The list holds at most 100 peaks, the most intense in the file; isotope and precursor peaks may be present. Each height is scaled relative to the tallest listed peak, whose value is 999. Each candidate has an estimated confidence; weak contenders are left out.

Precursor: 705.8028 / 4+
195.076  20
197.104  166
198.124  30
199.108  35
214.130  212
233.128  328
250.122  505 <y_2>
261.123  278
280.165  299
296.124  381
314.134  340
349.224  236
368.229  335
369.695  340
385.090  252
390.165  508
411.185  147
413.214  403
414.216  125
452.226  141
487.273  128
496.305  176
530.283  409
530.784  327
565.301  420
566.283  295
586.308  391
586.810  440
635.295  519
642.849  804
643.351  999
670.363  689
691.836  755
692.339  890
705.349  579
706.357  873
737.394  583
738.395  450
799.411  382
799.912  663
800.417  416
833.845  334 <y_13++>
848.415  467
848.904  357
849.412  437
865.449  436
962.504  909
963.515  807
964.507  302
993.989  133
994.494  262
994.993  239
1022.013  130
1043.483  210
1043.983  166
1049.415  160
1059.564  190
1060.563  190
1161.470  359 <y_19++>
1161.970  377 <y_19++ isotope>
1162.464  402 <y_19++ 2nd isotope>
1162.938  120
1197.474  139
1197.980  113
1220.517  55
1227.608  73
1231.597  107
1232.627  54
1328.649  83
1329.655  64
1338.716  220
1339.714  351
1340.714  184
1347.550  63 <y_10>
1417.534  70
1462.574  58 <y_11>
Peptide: MPAKAPQGDEEGFDYNEEQRYDCK - 0.60; else other - 0.40
Measured neutral mass: 2819.182 Da

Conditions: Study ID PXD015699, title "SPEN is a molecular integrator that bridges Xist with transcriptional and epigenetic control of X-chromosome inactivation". The analysed material came from Mus musculus. Conditions of this sample: material: nuclear extract; extract: GFP-trap immunoprecipitate. Protein digestion was performed with trypsin. The mass spectrometer used was Q Exactive HF-X, with HCD as the fragmentation method.